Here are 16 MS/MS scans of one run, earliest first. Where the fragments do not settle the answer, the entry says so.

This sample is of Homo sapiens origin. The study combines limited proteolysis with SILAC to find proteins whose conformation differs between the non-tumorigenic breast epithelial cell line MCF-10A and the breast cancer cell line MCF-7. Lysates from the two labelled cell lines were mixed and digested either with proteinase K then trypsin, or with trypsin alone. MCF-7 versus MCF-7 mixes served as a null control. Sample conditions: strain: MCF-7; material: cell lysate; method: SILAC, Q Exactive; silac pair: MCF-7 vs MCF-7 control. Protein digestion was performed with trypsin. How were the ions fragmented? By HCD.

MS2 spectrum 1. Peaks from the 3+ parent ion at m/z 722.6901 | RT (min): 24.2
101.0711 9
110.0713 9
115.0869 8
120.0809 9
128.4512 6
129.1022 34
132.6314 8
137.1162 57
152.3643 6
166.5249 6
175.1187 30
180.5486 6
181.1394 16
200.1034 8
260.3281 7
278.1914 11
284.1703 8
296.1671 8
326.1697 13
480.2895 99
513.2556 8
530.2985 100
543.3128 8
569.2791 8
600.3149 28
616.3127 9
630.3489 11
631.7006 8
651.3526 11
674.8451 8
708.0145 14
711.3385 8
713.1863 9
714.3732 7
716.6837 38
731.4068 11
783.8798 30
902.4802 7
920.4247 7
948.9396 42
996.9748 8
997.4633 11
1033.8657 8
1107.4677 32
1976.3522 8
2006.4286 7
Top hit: LRSQDSMSSDTARTSPVTAR
Match confidence: 90%
Peak assignments:
ion	m/z
y1	175.1187
y6	630.3489
y7	731.4068
y10 2+	530.2985
y13 2+	674.8451
y15 2+	783.8798
y18 2+	948.9396
b5	600.3149
b10	1107.4677
y7-NH3	714.3732
p-H2O 3+	716.6837
imm. Q	101.0711

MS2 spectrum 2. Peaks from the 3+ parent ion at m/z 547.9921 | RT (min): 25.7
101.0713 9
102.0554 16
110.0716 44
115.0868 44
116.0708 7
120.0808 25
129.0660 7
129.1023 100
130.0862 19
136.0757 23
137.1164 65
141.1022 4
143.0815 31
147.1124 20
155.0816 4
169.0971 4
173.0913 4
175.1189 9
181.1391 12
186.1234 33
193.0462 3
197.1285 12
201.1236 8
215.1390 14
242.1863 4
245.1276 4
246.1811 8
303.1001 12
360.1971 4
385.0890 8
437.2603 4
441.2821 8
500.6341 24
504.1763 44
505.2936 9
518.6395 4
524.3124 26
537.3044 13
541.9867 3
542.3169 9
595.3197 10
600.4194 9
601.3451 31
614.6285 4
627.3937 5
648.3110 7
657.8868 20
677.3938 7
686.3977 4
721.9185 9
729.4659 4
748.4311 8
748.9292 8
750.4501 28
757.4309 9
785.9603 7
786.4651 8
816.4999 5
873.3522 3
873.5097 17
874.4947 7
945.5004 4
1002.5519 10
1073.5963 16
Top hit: AAGKLKAEGSEIRLAK
Match confidence: 99%
Peak assignments:
ion	m/z
y1	147.1124
y5	600.4194
y6	729.4659
y7	816.4999
y8	873.5097
y8 2+	437.2603
y9	1002.5519
y10	1073.5963
y10 2+	537.3044
y11 2+	601.3451
y12 2+	657.8868
y14 2+	750.4501
y14 3+	500.6341
y15 2+	785.9603
y15 3+	524.3124
b2	143.0815
b5	441.2821
b15 2+	748.4311
y1-H2O	129.1023
y1-NH3	130.0862
y2-NH3	201.1236
a2	115.0868
p-H2O 3+	541.9867
p-NH3 3+	542.3169
imm. E	102.0554
b15 2+ M+1	748.9292
y15 2+ M+1	786.4651

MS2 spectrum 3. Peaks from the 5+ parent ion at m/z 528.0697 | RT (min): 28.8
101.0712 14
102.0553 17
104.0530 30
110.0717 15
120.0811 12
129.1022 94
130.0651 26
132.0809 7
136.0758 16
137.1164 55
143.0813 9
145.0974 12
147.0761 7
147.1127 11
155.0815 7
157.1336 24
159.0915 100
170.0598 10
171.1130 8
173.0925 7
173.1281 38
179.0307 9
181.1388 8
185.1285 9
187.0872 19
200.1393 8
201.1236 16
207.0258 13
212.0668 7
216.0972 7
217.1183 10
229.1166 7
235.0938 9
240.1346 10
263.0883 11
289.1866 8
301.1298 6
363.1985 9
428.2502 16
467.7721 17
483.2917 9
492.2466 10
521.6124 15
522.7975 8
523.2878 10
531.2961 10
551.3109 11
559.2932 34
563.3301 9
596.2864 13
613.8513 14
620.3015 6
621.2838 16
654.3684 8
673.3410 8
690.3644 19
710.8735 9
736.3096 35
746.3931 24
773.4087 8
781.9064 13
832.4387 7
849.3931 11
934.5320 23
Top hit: KLGEMWNNTAADDKQPYEKKAAK
Match confidence: 90%
Peak assignments:
ion	m/z
y1	147.1127
y3	289.1866
y3 2+	145.0974
y8	934.5320
y8 2+	467.7721
y12 2+	710.8735
y13 2+	746.3931
y14 2+	781.9064
y14 3+	521.6124
y15 2+	832.4387
b4	428.2502
b5	559.2932
y1-H2O	129.1022
y2-H2O	200.1393
y2-NH3	201.1236
y9-H2O 2+	522.7975
y9-NH3 2+	523.2878
y14-NH3 2+	773.4087
a5	531.2961
imm. Q	101.0712
imm. E	102.0553
imm. M	104.0530
imm. Y	136.0758
imm. W	159.0915

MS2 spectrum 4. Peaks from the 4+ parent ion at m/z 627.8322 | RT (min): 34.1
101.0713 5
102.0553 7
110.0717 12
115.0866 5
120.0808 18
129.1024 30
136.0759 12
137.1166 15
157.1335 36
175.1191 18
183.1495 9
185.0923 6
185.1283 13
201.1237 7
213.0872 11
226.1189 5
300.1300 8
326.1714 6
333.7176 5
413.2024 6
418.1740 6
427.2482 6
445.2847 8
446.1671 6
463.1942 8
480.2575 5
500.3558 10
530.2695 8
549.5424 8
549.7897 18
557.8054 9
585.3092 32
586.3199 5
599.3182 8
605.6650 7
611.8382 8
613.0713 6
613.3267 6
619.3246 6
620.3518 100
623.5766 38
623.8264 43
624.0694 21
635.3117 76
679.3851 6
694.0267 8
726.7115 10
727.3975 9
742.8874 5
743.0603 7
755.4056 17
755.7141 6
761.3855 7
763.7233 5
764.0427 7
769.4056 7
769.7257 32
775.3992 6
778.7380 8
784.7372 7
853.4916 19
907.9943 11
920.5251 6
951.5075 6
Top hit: AIEVGRENREDYRQIAKAYAR
Match confidence: 90%
Peak assignments:
ion	m/z
y1	175.1191
y4	480.2575
y6	679.3851
y8	920.5251
y10 2+	620.3518
y14 3+	585.3092
y18 4+	549.5424
y19 3+	775.3992
b2	185.1283
b7	755.4056
b11 2+	635.3117
b13 3+	530.2695
b20 3+	778.7380
y10-NH3 2+	611.8382
a2	157.1335
p-NH3 4+	623.5766
imm. Q	101.0713
imm. E	102.0553
imm. Y	136.0759
y18 4+ M+1	549.7897
p-NH3 4+ M+1	623.8264

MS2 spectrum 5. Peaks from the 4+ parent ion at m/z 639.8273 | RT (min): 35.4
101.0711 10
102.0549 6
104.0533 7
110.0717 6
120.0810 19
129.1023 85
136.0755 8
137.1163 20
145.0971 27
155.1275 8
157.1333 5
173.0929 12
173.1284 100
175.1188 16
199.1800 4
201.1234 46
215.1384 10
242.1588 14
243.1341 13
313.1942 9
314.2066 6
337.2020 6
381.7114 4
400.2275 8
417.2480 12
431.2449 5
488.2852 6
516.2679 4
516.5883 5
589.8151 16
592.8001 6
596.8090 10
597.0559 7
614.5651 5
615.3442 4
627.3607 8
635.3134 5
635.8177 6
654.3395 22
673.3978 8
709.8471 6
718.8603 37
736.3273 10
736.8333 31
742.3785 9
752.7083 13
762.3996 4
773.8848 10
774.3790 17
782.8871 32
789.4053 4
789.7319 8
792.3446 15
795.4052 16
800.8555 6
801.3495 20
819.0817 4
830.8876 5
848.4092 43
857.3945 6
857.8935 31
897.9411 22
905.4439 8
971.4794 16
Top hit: TAKGEKFVMQEEFSRDGKALER
Match confidence: 99%
Peak assignments:
ion	m/z
y1	175.1188
y3	417.2480
y4	488.2852
y6	673.3978
y6 2+	337.2020
y10 2+	589.8151
y11 2+	654.3395
y12 2+	718.8603
y13 2+	782.8871
y14 2+	848.4092
y15 2+	897.9411
y16 2+	971.4794
y19 3+	752.7083
y20 3+	795.4052
y20 4+	596.8090
y21 3+	819.0817
y21 4+	614.5651
b2	173.0929
b6	615.3442
b7 2+	381.7114
b8 2+	431.2449
y12-H2O 2+	709.8471
y13-H2O 2+	773.8848
y13-NH3 2+	774.3790
a2	145.0971
int. LE-CO	215.1384
int. LE	243.1341
imm. Q	101.0711
imm. E	102.0549
imm. M	104.0533
imm. F	120.0810
y20 4+ M+1	597.0559

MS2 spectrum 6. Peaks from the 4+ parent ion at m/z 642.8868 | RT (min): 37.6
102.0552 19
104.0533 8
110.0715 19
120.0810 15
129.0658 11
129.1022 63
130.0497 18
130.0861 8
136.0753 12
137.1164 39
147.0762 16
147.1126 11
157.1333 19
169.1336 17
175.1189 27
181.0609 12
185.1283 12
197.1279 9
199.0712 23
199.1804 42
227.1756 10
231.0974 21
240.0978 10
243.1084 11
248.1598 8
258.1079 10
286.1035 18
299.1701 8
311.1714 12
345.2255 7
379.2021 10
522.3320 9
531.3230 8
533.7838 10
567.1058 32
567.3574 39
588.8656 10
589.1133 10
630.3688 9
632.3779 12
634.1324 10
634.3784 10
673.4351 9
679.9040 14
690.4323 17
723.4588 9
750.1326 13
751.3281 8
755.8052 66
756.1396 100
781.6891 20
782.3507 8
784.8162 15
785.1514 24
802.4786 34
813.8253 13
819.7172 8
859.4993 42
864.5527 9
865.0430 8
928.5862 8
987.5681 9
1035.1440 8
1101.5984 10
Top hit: (+42.01)-SSSPVNVKKLKVSELKEELKKR
Match confidence: 99%
Peak assignments:
ion	m/z
y1	175.1189
y5	673.4351
y6	802.4786
y8 2+	522.3320
y10 2+	630.3688
y11 2+	679.9040
y15 2+	928.5862
y17 2+	1035.1440
y17 3+	690.4323
y18 3+	723.4588
y19 3+	755.8052
y19 4+	567.1058
y20 3+	784.8162
y20 4+	588.8656
y21 3+	813.8253
b1	130.0497
b2-H2O	199.0712
b3-H2O	286.1035
a1	102.0552
int. PVN	311.1714
y19 4+ M+1	567.3574
y20 4+ M+1	589.1133
y19 3+ M+1	756.1396
y20 3+ M+1	785.1514

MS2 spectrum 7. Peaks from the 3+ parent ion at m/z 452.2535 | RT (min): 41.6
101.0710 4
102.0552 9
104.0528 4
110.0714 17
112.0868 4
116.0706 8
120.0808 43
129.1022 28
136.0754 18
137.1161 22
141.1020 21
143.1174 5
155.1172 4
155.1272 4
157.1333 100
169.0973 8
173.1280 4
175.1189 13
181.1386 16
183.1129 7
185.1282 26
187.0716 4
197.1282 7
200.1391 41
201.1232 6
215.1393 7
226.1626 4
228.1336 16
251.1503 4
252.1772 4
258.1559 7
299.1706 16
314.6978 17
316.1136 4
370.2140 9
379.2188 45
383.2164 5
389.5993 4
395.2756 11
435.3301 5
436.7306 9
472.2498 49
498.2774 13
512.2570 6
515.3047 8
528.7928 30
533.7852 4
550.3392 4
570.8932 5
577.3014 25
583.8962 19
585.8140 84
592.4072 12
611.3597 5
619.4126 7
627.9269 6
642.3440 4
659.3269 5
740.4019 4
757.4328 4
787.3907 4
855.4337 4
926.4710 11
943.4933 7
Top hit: AINIADELPRSR
Match confidence: 99%
Peak assignments:
ion	m/z
y1	175.1189
y4	515.3047
y4 2+	258.1559
y5 2+	314.6978
y6	757.4328
y6 2+	379.2188
y7 2+	436.7306
y8	943.4933
y8 2+	472.2498
y9 2+	528.7928
y10 2+	585.8140
b2	185.1282
b3	299.1706
y4-NH3	498.2774
y5-NH3	611.3597
y6-NH3	740.4019
y6-H2O 2+	370.2140
y7-NH3	855.4337
y8-NH3	926.4710
y10-NH3 2+	577.3014
a2	157.1333
int. AD	187.0716
int. IN-CO	200.1391
int. IN	228.1336
int. ADE	316.1136
imm. E	102.0552
imm. R-NH3	112.0868

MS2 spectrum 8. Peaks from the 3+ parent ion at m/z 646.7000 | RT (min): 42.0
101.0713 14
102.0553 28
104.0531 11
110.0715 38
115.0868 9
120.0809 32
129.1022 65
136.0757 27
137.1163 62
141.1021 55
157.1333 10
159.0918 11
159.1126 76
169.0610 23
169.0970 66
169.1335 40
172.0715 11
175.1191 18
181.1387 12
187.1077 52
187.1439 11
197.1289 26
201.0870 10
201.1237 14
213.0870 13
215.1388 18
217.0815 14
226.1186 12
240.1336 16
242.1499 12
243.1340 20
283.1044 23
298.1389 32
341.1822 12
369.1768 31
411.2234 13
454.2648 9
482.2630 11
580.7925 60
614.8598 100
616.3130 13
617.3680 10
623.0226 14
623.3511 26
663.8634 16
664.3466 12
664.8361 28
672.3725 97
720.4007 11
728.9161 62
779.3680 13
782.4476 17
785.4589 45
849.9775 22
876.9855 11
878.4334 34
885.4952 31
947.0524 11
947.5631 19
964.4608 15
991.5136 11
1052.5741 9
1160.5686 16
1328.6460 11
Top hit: APAEILN(+0.98)GKEISAQIRAR
Match confidence: 90%
Peak assignments:
ion	m/z
y1	175.1191
y11 2+	614.8598
y12 2+	672.3725
y13 2+	728.9161
y14 2+	785.4589
y15 2+	849.9775
y16 2+	885.4952
y17 3+	623.0226
b2	169.0970
b3	240.1336
b4	369.1768
b5	482.2630
y12-NH3 2+	663.8634
y13-NH3 2+	720.4007
y16-NH3 2+	876.9855
a2	141.1021
a4	341.1822
a5	454.2648
int. PAE	298.1389
int. PAEI	411.2234
imm. Q	101.0713
imm. E	102.0553
y17 3+ M+1	623.3511

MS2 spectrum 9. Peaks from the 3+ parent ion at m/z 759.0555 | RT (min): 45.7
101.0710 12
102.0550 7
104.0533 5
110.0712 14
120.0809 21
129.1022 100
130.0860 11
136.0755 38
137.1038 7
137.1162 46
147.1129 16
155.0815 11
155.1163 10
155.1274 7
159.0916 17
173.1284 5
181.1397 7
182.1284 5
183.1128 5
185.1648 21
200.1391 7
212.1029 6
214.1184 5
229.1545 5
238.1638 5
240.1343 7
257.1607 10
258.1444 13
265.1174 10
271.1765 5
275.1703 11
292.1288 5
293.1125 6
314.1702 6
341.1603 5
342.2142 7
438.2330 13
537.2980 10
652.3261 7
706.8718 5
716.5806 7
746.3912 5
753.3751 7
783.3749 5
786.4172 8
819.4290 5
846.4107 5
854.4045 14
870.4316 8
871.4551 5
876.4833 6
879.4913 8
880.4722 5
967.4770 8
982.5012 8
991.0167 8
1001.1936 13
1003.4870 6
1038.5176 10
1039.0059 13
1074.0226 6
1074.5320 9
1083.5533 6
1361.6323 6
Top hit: KAAALEAMKDYTKAMDVYQK
Match confidence: 99%
Peak assignments:
ion	m/z
y1	147.1129
y2	275.1703
y3	438.2330
y4	537.2980
y5	652.3261
y6	783.3749
y7	854.4045
y8	982.5012
y9	1083.5533
y11	1361.6323
y14 2+	846.4107
y16 2+	967.4770
y18 2+	1038.5176
y19 2+	1074.0226
b2	200.1391
b3	271.1765
b4	342.2142
b8	786.4172
y1-H2O	129.1022
y1-NH3	130.0860
y2-H2O	257.1607
y2-NH3	258.1444
b2-H2O	182.1284
b2-NH3	183.1128
p-NH3 3+	753.3751
int. AAA	214.1184
int. ALE	314.1702
imm. Q	101.0710
imm. E	102.0550
imm. M	104.0533
imm. Y	136.0755
y19 2+ M+1	1074.5320

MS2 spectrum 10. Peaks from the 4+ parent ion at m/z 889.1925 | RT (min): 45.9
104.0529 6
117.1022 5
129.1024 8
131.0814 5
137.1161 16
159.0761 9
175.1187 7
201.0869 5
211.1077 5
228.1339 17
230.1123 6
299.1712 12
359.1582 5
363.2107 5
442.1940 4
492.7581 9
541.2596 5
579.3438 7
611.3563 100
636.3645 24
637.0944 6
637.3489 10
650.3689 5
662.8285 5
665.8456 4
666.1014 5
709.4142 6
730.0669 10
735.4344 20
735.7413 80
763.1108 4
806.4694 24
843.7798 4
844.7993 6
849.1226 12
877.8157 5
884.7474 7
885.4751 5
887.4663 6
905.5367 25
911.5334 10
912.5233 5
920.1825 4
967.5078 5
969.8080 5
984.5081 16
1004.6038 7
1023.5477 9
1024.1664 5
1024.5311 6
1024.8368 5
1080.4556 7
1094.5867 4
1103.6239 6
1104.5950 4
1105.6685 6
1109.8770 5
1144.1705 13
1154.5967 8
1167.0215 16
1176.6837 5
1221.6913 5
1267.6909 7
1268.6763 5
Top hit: VQAWYMDDAPGDPRQPHRPDPGRPVGLEQLR
Match confidence: 90%
Peak assignments:
ion	m/z
y1	175.1187
y8	911.5334
y11	1221.6913
y11 2+	611.3563
y19 3+	735.7413
y23 3+	849.1226
y24 3+	887.4663
b2	228.1339
b3	299.1712
b9	1080.4556
b20 2+	1167.0215
y19-NH3 2+	1094.5867
b2-NH3	211.1077
imm. M	104.0529

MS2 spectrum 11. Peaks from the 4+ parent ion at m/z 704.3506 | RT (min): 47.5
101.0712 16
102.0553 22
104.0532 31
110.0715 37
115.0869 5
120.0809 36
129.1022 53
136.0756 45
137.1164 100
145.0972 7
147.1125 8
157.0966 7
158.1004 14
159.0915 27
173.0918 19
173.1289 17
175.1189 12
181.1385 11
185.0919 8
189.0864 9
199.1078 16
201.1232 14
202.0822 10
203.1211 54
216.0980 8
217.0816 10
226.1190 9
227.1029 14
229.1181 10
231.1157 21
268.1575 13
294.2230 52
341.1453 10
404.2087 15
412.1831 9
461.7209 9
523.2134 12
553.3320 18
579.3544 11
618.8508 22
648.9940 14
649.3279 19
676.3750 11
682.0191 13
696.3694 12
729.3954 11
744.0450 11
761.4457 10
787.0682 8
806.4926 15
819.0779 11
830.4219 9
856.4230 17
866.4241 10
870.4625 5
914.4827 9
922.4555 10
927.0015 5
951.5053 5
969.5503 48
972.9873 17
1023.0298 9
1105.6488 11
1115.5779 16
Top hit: MVEPENAVTITPLRPEDDYSPRER
Match confidence: 90%
Peak assignments:
ion	m/z
y1	175.1189
y6 2+	404.2087
y7 2+	461.7209
y16 2+	972.9873
y16 3+	648.9940
y17 3+	682.0191
y21 3+	819.0779
b2	231.1157
a2	203.1211
int. PEN	341.1453
int. PENA	412.1831
imm. E	102.0553
imm. M	104.0532
imm. Y	136.0756
y16 3+ M+1	649.3279

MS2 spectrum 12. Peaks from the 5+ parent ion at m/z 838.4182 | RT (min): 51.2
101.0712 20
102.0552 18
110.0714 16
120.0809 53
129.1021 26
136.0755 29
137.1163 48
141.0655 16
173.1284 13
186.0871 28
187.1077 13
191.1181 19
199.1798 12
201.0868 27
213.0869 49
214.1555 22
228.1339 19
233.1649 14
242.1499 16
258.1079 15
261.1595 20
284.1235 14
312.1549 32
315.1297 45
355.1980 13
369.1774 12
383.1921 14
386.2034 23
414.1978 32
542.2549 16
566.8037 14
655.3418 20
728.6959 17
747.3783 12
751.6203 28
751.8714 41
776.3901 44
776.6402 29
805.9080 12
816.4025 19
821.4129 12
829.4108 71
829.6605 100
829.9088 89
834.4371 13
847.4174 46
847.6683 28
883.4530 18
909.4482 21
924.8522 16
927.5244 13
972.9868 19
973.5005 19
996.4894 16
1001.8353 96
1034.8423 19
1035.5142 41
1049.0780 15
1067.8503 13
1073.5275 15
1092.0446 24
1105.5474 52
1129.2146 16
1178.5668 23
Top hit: GGAEVQIFAPDVPQMHVIDHTKGQPSEGESRNVLTESAR selected as M+1
Match confidence: 85%
Other possibilities: anything else, probability 15%
Peak assignments:
ion	m/z
y10 2+	566.8037
y15 2+	816.4025
y18 2+	972.9868
y20 2+	1092.0446
y27 3+	1001.8353
y28 3+	1034.8423
y30 3+	1105.5474
y31 3+	1129.2146
b3	186.0871
b4	315.1297
b5	414.1978
b6	542.2549
b7	655.3418
a5	386.2034
int. GAE	258.1079
int. APD	284.1235
int. PDV	312.1549
int. APDV	383.1921
imm. Q	101.0712
imm. E	102.0552
imm. H	110.0714
imm. F	120.0809

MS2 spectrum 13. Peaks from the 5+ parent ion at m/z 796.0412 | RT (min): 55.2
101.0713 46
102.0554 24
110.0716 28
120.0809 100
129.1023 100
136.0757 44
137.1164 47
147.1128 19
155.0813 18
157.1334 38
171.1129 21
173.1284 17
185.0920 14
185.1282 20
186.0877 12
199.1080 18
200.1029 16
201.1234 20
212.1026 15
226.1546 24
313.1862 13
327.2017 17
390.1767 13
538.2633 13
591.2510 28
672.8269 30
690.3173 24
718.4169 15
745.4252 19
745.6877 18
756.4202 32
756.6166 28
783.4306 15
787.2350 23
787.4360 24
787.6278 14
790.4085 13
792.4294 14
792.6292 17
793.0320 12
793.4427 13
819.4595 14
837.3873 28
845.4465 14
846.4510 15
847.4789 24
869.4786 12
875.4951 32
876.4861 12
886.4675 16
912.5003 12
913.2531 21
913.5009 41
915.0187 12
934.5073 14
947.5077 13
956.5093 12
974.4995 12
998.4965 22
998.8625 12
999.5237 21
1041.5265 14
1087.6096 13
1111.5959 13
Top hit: TPKGPSSVEDIKAKMQASIEKGGSLPKVEAKFINYVK selected as M+1
Match confidence: 90%
Peak assignments:
ion	m/z
y1	147.1128
y6	783.4306
y9	1111.5959
y12 2+	718.4169
y16 2+	875.4951
y23 3+	846.4510
b2	199.1080
b3	327.2017
b10	998.4965
y1-H2O	129.1023
a2	171.1129
p-NH3 5+	792.4294
int. FINY	538.2633
imm. Q	101.0713
imm. E	102.0554
imm. F	120.0809
imm. Y	136.0757
p-NH3 5+ M+1	792.6292

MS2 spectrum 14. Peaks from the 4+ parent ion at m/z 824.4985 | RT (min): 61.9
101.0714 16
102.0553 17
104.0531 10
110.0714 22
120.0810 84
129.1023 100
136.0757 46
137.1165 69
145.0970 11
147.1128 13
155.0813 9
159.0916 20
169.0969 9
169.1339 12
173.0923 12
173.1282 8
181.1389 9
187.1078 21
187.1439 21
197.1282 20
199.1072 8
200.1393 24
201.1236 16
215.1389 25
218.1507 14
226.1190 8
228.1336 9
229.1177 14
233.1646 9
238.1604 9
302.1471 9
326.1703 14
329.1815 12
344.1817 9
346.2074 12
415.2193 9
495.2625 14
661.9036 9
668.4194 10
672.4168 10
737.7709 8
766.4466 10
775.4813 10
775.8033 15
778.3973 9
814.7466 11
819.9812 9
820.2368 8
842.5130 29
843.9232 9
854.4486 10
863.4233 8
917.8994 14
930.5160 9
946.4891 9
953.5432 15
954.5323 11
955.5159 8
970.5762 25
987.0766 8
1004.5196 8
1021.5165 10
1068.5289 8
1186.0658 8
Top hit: LTEAKPVDKVKLIKEIKNYIQGINLVQAK selected as M+1
Match confidence: 80%
Other possibilities: LTEAKPVDKVKLIKEIKN(+0.98)YIQGINLVQAK, probability 10%
A deamidated peptide is hard to tell from a heavier isotope of the unmodified one.
Peak assignments, taking the likeliest candidate:
ion	m/z
y1	147.1128
y2	218.1507
y3	346.2074
y6	672.4168
y8	842.5130
y9	970.5762
y24 3+	917.8994
b2	215.1389
b3	344.1817
b4	415.2193
b8	854.4486
b12 2+	661.9036
b19 3+	737.7709
b20 3+	775.4813
y1-H2O	129.1023
y2-H2O	200.1393
y2-NH3	201.1236
y3-NH3	329.1815
y9-NH3	953.5432
b2-H2O	197.1282
b3-H2O	326.1703
a2	187.1439
p-NH3 4+	819.9812
imm. Q	101.0714
imm. E	102.0553
imm. Y	136.0757
p-NH3 4+ M+1	820.2368

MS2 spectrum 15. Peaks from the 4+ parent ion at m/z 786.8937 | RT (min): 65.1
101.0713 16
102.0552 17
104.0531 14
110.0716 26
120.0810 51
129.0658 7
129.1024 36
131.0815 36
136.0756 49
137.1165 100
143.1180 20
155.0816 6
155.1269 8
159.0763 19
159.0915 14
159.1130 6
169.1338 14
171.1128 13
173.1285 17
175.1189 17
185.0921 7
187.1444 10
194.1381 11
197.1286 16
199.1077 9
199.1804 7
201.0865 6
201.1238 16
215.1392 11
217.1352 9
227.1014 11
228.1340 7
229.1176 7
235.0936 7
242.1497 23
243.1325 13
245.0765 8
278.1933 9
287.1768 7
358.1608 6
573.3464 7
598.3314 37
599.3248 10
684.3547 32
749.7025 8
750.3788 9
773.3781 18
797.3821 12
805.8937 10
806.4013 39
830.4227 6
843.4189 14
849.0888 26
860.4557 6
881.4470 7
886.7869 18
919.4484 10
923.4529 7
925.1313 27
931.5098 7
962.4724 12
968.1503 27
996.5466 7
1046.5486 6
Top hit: AGLEDLQVAFRAFDQDGDGHITVDELRR selected as M+1
Match confidence: 85%
Other possibilities: anything else, probability 15%
Peak assignments:
ion	m/z
y1	175.1189
y4	573.3464
y4 2+	287.1768
y10 2+	598.3314
y12 2+	684.3547
y14 2+	805.8937
y19 3+	749.7025
y20 3+	773.3781
y21 3+	806.4013
y22 3+	849.0888
y23 3+	886.7869
y24 3+	925.1313
y25 3+	968.1503
b2	129.0658
b3	242.1497
y14-NH3 2+	797.3821
a2	101.0713
int. LED	358.1608
imm. E	102.0552
imm. H	110.0716
imm. F	120.0810

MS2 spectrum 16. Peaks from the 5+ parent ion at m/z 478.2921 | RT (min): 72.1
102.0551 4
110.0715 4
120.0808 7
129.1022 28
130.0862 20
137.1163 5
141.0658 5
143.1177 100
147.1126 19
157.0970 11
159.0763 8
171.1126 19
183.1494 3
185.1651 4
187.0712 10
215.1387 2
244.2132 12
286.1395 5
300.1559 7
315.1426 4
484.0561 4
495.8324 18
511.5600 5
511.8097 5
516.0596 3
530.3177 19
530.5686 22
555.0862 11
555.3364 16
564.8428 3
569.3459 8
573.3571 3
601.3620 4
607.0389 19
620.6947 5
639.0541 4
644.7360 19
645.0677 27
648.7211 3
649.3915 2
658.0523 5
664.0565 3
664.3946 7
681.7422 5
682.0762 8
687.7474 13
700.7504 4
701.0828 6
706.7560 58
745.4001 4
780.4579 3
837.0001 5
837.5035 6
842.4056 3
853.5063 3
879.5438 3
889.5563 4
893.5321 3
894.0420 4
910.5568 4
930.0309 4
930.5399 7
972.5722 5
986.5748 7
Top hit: GLVGEIIKRFEQKGFRLVGLK
Match confidence: 99%
Peak assignments:
ion	m/z
y1	147.1126
y8	889.5563
y10 2+	573.3571
y14 2+	853.5063
y14 3+	569.3459
y15 3+	607.0389
y16 3+	644.7360
y17 3+	687.7474
y18 3+	706.7560
b2	171.1126
b16 2+	930.0309
b17 2+	986.5748
b17 3+	658.0523
y1-H2O	129.1022
y1-NH3	130.0862
y10-NH3 2+	564.8428
y13-H2O 2+	780.4579
b7-H2O	664.3946
a2	143.1177
int. VG	157.0970
int. GE-CO	159.0763
int. GE	187.0712
int. VGE	286.1395
int. GEI	300.1559
imm. E	102.0551
imm. F	120.0808
y16 3+ M+1	645.0677
b16 2+ M+1	930.5399